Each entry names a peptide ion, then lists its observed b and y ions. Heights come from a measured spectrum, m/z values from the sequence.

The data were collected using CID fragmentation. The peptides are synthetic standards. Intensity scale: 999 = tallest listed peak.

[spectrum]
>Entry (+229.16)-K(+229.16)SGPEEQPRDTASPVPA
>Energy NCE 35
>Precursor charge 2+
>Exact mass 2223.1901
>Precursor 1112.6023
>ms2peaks
587.43|170 = b1
656.37|40 = b8(2+)
674.46|60 = b2
731.48|60 = b3
734.42|40 = b9(2+)
791.93|500 = b10(2+)
819.39|20 = y16(2+)
828.53|30 = b4
842.46|40 = b11(2+)
877.98|110 = b12(2+)
913.47|50 = y9
921.49|170 = b13(2+)
957.58|210 = b5
970.02|150 = b14(2+)
1010.53|280 = y10
1019.55|999 = b15(2+)
1068.08|130 = b16(2+)
1086.62|240 = b6
1138.59|70 = y11
1214.68|190 = b7
1267.63|140 = y12
1467.83|10 = b9
1493.72|60 = y14
1550.74|100 = y15
1582.86|50 = b10
1637.78|200 = y16
1754.94|10 = b12
1841.98|20 = b13

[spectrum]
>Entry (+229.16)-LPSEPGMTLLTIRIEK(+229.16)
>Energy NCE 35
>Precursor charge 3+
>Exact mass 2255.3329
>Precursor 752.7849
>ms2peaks
343.25|120 = b1
376.28|40 = y1
505.32|20 = y2
618.40|40 = y3
656.38|90 = b4
658.43|20 = y9(2+)
723.95|20 = y10(2+)
774.50|10 = y4
800.99|220 = y12(2+)
810.46|10 = b6
819.98|20 = b13(2+)
865.51|30 = y13(2+)
887.59|10 = y5
909.02|40 = y14(2+)
941.04|20 = b15(2+)
941.50|30 = b7
957.55|999 = y15(2+)
988.64|20 = y6
1042.54|30 = b8
1101.72|10 = y7
1600.97|10 = y12

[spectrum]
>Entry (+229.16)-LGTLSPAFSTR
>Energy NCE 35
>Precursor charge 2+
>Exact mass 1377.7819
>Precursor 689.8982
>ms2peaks
276.17|30 = y2
343.25|330 = b1
363.20|40 = y3
400.28|170 = b2
490.26|20 = y9(2+)
501.32|320 = b3
510.27|50 = y4
581.30|30 = y5
614.41|390 = b4
678.36|310 = y6
701.44|519 = b5
765.39|410 = y7
798.49|10 = b6
869.53|400 = b7
878.47|320 = y8
979.52|180 = y9
1016.60|290 = b8
1036.54|999 = y10
1103.63|130 = b9
1204.68|140 = b10

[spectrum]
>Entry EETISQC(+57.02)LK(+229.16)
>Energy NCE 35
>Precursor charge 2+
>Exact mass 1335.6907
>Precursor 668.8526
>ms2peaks
259.09|30 = b2
360.14|80 = b3
376.28|679 = y1
389.23|40 = y4(2+)
432.74|60 = y5(2+)
473.22|70 = b4
489.36|450 = y2
539.81|200 = y7(2+)
560.26|60 = b5
604.33|60 = y8(2+)
649.39|609 = y3
688.31|50 = b6
777.45|440 = y4
848.35|80 = b7
864.48|999 = y5
961.43|120 = b8
977.57|80 = y6
1078.61|30 = y7

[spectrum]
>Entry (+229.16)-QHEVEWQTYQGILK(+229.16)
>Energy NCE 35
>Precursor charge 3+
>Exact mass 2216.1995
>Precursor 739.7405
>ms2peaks
248.15|20 = b2(2+)
376.28|380 = y1
394.27|10 = y5(2+)
426.72|30 = b5(2+)
475.80|30 = y6(2+)
489.36|709 = y2
519.76|70 = b6(2+)
526.32|10 = y7(2+)
583.79|290 = b7(2+)
590.35|30 = y8(2+)
602.44|120 = y3
634.32|210 = b8(2+)
659.47|539 = y4
683.39|50 = y9(2+)
715.85|210 = b9(2+)
723.40|50 = b4
779.88|889 = b10(2+)
787.52|200 = y5
808.39|270 = b11(2+)
852.44|100 = b5
864.93|999 = b12(2+)
921.47|330 = b13(2+)
930.50|10 = y13(2+)
950.59|90 = y6
1038.52|40 = b6
1051.63|60 = y7
1166.58|30 = b7
1267.63|10 = b8
1430.69|20 = b9

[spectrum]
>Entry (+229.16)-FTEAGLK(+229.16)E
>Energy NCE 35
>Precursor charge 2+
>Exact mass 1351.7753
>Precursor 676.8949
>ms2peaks
338.22|10 = y4(2+)
377.24|240 = b1
478.29|130 = b2
505.32|230 = y2
603.37|999 = b7(2+)
607.33|500 = b3
618.40|100 = y3
735.39|110 = b5
746.46|440 = y5
848.47|150 = b6
875.50|150 = y6
976.55|400 = y7

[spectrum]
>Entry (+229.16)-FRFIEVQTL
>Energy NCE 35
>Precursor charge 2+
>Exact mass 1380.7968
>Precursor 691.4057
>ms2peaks
233.15|50 = y2
361.21|10 = y3
377.24|10 = b1
397.25|20 = b4(2+)
461.77|240 = b5(2+)
503.29|20 = y8(2+)
511.31|140 = b6(2+)
533.34|70 = b2
575.33|999 = b7(2+)
625.86|549 = b8(2+)
680.41|10 = b3
793.49|50 = b4
922.53|160 = b5
1005.57|40 = y8
1021.60|190 = b6
1149.66|190 = b7

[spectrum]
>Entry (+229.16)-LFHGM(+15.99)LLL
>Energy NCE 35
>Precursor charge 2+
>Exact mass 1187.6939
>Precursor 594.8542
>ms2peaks
245.19|20 = y2
342.71|10 = b4(2+)
343.25|20 = b1
416.22|170 = b5(2+)
472.76|689 = b6(2+)
490.32|10 = b2
529.31|999 = b7(2+)
562.33|210 = y5
627.38|40 = b3
831.44|10 = b5
944.52|40 = b6

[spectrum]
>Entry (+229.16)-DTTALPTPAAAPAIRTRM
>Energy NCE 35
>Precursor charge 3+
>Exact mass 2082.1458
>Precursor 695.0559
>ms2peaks
345.20|120 = b1
407.21|30 = y3
422.74|50 = y7(2+)
446.24|70 = b2
458.26|30 = y8(2+)
493.78|40 = y9(2+)
529.30|40 = y10(2+)
547.29|120 = b3
563.31|20 = y4
577.83|270 = y11(2+)
618.33|509 = b4
628.35|30 = y12(2+)
676.88|509 = y13(2+)
731.41|999 = b5
733.42|200 = y14(2+)
747.43|10 = y6
768.94|160 = y15(2+)
819.46|190 = y16(2+)
828.47|220 = b6
838.98|60 = b15(2+)
844.48|200 = y7
869.99|629 = y17(2+)
889.50|40 = b16(2+)
915.52|50 = y8
929.51|370 = b7
967.55|10 = b17(2+)
986.56|30 = y9
1057.59|20 = y10
1097.60|10 = b9
1154.65|80 = y11
1168.64|20 = b10
1239.68|50 = b11
1255.69|10 = y12
1336.73|20 = b12
1352.75|20 = y13

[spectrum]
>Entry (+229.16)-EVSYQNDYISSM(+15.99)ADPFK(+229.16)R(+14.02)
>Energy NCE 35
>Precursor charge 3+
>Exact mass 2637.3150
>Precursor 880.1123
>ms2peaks
359.21|40 = b1
395.76|999 = y4(2+)
458.28|70 = b2
488.79|10 = y6(2+)
545.31|40 = b3
546.39|20 = y2
605.83|30 = y8(2+)
649.34|30 = y9(2+)
705.88|20 = y10(2+)
708.38|50 = b4
787.42|150 = y11(2+)
790.51|150 = y4
836.44|70 = b5
844.93|30 = y12(2+)
905.54|20 = y5
950.48|20 = b6
965.98|10 = y14(2+)
976.58|30 = y6
1047.51|20 = y15(2+)
1065.51|230 = b7
1091.03|20 = y16(2+)
1123.61|20 = y7
1140.56|60 = y17(2+)
1210.65|50 = y8
1225.60|50 = b17(2+)
1228.57|70 = b8
1297.68|30 = y9
1341.65|50 = b9
1428.68|20 = b10
1848.82|130 = b14

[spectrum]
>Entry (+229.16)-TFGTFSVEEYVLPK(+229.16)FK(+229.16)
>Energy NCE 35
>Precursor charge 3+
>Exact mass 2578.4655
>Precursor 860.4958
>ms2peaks
331.22|30 = b1
376.28|70 = y1
478.29|30 = b2
489.33|390 = y4(2+)
523.34|70 = y2
535.31|30 = b3
545.87|240 = y5(2+)
595.41|40 = y6(2+)
636.36|80 = b4
676.94|100 = y7(2+)
741.46|100 = y8(2+)
783.42|110 = b5
805.98|50 = y9(2+)
870.46|110 = b6
880.60|40 = y3
899.03|40 = y11(2+)
969.52|170 = b7
972.57|40 = y12(2+)
977.65|999 = y4
1023.09|20 = y13(2+)
1029.07|80 = b14(2+)
1051.60|50 = y14(2+)
1090.74|280 = y5
1098.57|110 = b8
1102.61|70 = b15(2+)
1125.13|40 = y15(2+)
1189.81|80 = y6
1227.61|250 = b9
1352.87|30 = y7
1390.67|90 = b10
1481.91|10 = y8
1489.74|100 = b11
1602.83|90 = b12
1610.96|10 = y9

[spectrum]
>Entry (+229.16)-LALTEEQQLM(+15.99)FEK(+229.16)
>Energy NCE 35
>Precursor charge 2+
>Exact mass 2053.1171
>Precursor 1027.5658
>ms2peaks
343.25|400 = b1
376.28|799 = y1
414.29|799 = b2
505.32|200 = y2
527.38|999 = b3
628.42|400 = b4
652.39|400 = y3
757.47|599 = b5
799.42|200 = y4
886.51|599 = b6
912.51|200 = y5
1014.57|200 = b7
1142.63|400 = b8
1168.62|200 = y7
1255.71|599 = b9
1297.67|200 = y8
1402.74|200 = b10
1527.76|200 = y10

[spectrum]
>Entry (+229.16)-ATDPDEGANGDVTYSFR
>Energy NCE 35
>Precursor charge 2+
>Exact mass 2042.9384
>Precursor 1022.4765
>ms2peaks
301.21|20 = b1
402.26|50 = b2
409.22|10 = y3
472.73|20 = y8(2+)
517.28|969 = b3
572.28|30 = y4
673.33|30 = y5
729.36|290 = b5
764.34|10 = y14(2+)
772.40|370 = y6
858.40|100 = b6
887.43|20 = y7
915.43|20 = b7
944.45|70 = y8
986.46|60 = b8
1058.49|40 = y9
1100.51|30 = b9
1129.53|20 = y10
1157.53|10 = b10
1186.55|190 = y11
1272.55|230 = b11
1315.59|350 = y12
1371.62|40 = b12
1430.62|10 = y13
1472.67|10 = b13
1527.67|999 = y14
1635.73|20 = b14
1642.70|30 = y15
1743.75|20 = y16
1869.83|20 = b16

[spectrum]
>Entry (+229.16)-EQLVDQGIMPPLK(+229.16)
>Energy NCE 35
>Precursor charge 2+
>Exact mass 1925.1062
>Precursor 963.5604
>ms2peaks
359.21|40 = b1
376.28|120 = y1
487.27|100 = b2
489.36|50 = y2
586.41|110 = y3
600.36|130 = b3
683.47|999 = y4
699.42|140 = b4
720.43|20 = y11(2+)
814.45|729 = b5
927.59|40 = y6
942.51|150 = b6
984.61|90 = y7
999.53|120 = b7
1112.61|500 = b8
1227.70|130 = y9
1243.66|599 = b9
1326.77|50 = y10
1340.71|20 = b10
1439.85|20 = y11
1550.84|40 = b12
1567.91|10 = y12